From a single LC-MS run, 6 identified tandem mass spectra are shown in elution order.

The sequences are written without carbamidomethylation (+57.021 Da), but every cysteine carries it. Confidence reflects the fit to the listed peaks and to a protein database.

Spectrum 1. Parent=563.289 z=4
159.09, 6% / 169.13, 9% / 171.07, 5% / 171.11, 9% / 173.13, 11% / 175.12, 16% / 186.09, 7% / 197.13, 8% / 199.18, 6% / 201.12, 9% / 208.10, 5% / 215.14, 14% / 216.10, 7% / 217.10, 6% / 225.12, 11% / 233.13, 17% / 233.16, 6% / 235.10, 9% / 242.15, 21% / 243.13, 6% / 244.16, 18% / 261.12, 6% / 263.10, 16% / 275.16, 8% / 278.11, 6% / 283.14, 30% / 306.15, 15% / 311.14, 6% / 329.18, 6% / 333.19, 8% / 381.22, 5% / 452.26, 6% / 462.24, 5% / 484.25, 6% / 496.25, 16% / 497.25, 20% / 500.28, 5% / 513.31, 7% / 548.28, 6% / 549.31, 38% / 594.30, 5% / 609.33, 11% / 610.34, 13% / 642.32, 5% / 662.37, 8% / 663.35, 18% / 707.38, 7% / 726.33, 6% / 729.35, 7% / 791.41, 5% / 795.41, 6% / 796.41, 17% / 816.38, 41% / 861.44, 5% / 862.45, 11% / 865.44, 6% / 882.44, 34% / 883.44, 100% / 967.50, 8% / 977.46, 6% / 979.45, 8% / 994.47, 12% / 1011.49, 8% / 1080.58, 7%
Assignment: M[Oxidation]LINQHTLIFDGSTNPAHPK - 90%
Formula: C99H156N28O30S
Calculated monoisotopic mass: 2249.1263 Da
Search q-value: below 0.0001
Source protein: [Pyruvate dehydrogenase (acetyl-transferring)] kinase isozyme 2, mitochondrial (Pdk2, Q9JK42)
Stretches of unproven order: M1-L2, I3-L8, F10-T14, P19-K20
What each peak is: y2 = 244.16 | y3 = 381.22 | y4 = 452.26 | y5 = 549.31 | y5²⁺ = 275.16 | y6 = 663.35 | y12²⁺ = 642.32 | b2 = 261.12 | b8 = 967.50 | b8²⁺ = 484.25 | b9 = 1080.58 | b2-CH4SO = 197.13 | a2 = 233.13

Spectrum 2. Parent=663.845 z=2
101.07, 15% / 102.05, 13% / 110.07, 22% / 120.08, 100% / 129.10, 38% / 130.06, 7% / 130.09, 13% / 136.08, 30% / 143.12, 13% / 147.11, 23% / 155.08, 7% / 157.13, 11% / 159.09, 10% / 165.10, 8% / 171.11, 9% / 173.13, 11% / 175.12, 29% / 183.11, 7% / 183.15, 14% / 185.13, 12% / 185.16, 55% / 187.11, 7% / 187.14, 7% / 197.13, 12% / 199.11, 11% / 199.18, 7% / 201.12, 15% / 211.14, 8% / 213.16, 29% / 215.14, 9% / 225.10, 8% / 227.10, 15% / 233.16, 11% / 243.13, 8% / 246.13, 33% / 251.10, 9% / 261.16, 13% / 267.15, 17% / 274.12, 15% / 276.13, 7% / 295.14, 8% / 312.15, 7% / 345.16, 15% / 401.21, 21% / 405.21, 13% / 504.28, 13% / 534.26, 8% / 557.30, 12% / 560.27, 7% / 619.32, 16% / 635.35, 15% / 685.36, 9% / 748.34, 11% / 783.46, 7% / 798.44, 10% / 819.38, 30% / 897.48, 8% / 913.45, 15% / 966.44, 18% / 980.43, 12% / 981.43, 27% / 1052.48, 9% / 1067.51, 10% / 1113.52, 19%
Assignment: LVFFAEDVGSNK isolated at M+1 - 90%
Formula: C61H92N14O19
Calculated monoisotopic mass: 1324.6663 Da
Stretches of unproven order: L1-V2, G9-S10
What each peak is: y1 = 147.11 | y2 = 261.16 | y4 = 405.21 | y5 = 504.28 | y6 = 619.32 | y7 = 748.34 | y8 = 819.38 | y9 = 966.44 | y10 = 1113.52 | b2 = 213.16 | y1-H2O = 129.10 | y1-NH3 = 130.09 | a2 = 185.16 | immonium E = 102.05 | immonium F = 120.08

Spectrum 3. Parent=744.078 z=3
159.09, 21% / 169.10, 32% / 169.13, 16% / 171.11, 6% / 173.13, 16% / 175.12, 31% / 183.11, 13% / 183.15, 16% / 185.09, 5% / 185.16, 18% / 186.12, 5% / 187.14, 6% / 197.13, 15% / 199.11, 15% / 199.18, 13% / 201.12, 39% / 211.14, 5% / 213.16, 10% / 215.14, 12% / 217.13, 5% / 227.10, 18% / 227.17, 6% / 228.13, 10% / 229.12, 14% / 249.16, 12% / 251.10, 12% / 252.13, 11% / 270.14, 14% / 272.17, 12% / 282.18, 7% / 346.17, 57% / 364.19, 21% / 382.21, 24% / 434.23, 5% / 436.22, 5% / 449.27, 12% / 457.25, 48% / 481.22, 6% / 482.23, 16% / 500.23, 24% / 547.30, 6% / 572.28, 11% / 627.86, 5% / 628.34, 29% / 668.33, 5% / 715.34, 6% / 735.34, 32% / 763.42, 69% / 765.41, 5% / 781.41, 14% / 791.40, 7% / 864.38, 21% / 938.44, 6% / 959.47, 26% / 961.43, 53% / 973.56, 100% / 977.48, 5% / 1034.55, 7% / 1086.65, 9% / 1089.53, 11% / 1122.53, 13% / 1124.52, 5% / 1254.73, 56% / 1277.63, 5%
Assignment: LSYLPATTEPALPIPGHSLPR - 90%
Formula: C103H164N26O29
Calculated monoisotopic mass: 2229.2158 Da
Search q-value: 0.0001
Source protein: Sphingosine kinase 2 (Sphk2, Q9JIA7)
Stretches of unproven order: L1-S2, L4-E9, P10-L12, P13-I14, P15-L19
What each peak is: y1 = 175.12 | y2 = 272.17 | y7 = 763.42 | y7²⁺ = 382.21 | y9 = 973.56 | y12 = 1254.73 | y12²⁺ = 627.86 | b2 = 201.12 | b3 = 364.19 | y4-NH3²⁺ = 228.13 | b2-H2O = 183.11 | b3-H2O = 346.17 | a2 = 173.13 | int(PA) = 169.10 | int(LP-CO) = 183.15 | int(EP-CO) = 199.11 | int(LP) = 211.14 | int(EP) = 227.10 | int(SY) = 251.10 | int(PAT-H2O) = 252.13 | int(PAT) = 270.14 | int(LPA) = 282.18 | int(PATTE) = 500.23

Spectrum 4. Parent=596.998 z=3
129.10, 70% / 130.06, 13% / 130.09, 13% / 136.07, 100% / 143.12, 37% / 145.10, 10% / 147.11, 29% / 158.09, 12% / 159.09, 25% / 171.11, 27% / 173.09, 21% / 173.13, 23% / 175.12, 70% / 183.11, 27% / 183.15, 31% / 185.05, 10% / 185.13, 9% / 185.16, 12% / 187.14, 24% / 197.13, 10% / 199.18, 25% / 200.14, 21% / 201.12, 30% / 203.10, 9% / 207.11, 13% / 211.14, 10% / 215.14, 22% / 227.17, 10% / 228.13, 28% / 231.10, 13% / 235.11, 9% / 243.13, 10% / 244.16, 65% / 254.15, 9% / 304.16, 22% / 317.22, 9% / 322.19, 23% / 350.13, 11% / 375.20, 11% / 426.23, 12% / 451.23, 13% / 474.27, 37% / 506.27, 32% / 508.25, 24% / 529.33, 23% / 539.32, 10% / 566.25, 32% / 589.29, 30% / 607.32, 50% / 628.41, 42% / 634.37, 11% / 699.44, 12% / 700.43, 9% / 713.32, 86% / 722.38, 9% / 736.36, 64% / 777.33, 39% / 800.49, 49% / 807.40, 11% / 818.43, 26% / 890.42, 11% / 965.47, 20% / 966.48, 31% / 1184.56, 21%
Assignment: VQAEDYALVTAVATLPK - 99%
Formula: C81H133N19O26
Calculated monoisotopic mass: 1787.9669 Da
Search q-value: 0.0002
Source protein: Methionine--tRNA ligase, mitochondrial (Mars2, Q499X9)
Stretches of unproven order: V1-Q2, A3-A7, A13-L15
What each peak is: y1 = 147.11 | y2 = 244.16 | y5 = 529.33 | y6 = 628.41 | y7 = 699.44 | y8 = 800.49 | b2 = 228.13 | b7 = 777.33 | b8 = 890.42 | y1-H2O = 129.10 | y1-NH3 = 130.09 | a2 = 200.14 | int(DYA) = 350.13 | immonium Y = 136.07

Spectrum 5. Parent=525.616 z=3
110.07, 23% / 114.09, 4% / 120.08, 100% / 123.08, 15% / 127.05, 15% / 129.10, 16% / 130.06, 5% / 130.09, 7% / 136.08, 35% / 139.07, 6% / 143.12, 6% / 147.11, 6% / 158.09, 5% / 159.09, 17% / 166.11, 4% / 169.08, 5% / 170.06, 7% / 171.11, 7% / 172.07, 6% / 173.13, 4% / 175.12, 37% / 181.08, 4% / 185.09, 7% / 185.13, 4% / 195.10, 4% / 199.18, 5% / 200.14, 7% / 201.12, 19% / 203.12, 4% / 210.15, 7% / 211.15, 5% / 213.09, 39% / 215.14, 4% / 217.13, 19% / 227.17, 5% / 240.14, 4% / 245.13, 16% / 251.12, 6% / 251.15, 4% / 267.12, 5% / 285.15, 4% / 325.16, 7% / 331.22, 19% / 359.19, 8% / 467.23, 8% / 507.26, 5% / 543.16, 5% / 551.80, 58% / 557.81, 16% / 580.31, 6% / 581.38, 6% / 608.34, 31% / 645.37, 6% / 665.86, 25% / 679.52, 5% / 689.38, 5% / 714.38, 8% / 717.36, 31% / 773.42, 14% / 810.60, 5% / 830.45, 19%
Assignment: FPDLPFVALEDRR - 99%
Formula: C73H111N19O20
Calculated monoisotopic mass: 1573.8253 Da
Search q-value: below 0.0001
Source protein: 5'(3')-deoxyribonucleotidase, mitochondrial (Nt5m, Q8VCE6)
Stretches of unproven order: P5-F6, V7-D11
What each peak is: y1 = 175.12 | y2 = 331.22 | y2²⁺ = 166.11 | y9²⁺ = 551.80 | y10²⁺ = 608.34 | y11²⁺ = 665.86 | y12²⁺ = 714.38 | b2 = 245.13 | b6 = 717.36 | y1-NH3 = 158.09 | a2 = 217.13 | int(VA-CO) = 143.12 | int(VA) = 171.11 | int(PD-CO) = 185.09 | int(AL) = 185.13 | int(LP) = 211.15 | int(PD) = 213.09 | immonium F = 120.08

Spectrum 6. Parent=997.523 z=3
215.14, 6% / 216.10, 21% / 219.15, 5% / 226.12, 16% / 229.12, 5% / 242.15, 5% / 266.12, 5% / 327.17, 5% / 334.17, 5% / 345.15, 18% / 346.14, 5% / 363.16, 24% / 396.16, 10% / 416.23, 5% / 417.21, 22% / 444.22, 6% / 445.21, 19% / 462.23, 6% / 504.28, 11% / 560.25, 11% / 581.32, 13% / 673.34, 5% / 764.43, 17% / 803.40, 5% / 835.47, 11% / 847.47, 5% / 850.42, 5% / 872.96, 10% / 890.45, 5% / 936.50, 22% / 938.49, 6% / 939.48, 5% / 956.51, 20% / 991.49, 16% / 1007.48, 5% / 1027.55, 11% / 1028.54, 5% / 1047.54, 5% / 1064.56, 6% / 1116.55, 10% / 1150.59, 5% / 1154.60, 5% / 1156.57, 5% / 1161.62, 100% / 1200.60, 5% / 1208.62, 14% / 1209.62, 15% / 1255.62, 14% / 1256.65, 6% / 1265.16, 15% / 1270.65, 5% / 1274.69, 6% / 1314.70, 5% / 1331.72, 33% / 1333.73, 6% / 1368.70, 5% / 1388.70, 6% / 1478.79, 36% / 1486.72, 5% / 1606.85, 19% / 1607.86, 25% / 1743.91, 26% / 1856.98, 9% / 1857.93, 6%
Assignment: QSFVLTTDEIIHQFGLPQTAFISIER - 99%
Formula: C137H212N34O41
Calculated monoisotopic mass: 2989.5549 Da
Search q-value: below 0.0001
Source protein: Jouberin (Ahi1, Q8K3E5)
Stretches of unproven order: Q1-S2, T6-I10, T19-A20, F21-I22, S23-R26
What each peak is: y4 = 504.28 | y6 = 764.43 | y8 = 936.50 | y9 = 1064.56 | y10 = 1161.62 | y10²⁺ = 581.32 | y11 = 1274.69 | y12 = 1331.72 | y13 = 1478.79 | y14 = 1606.85 | y15 = 1743.91 | y16 = 1856.98 | y21²⁺ = 1208.62 | y22²⁺ = 1265.16 | y23²⁺ = 1314.70 | b2 = 216.10 | b3 = 363.16 | b4 = 462.23 | y9-NH3 = 1047.54 | y22-NH3²⁺ = 1256.65 | b3-H2O = 345.15 | b3-NH3 = 346.14 | b4-H2O = 444.22 | b4-NH3 = 445.21 | b10-H2O = 1116.55 | int(LT) = 215.14 | int(PQ) = 226.12 | int(HQ) = 266.12 | int(SFV) = 334.17 | y14+i = 1607.86

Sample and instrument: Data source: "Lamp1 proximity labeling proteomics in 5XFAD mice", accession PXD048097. The analysed material came from Mus musculus. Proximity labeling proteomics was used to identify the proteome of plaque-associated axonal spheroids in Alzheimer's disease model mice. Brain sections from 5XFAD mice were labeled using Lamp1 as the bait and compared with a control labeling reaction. The sample: treatment: proximity labeling with Lamp1 bait. Proteins were cut into peptides with trypsin. Instrument used: Q Exactive. Fragmentation used: HCD.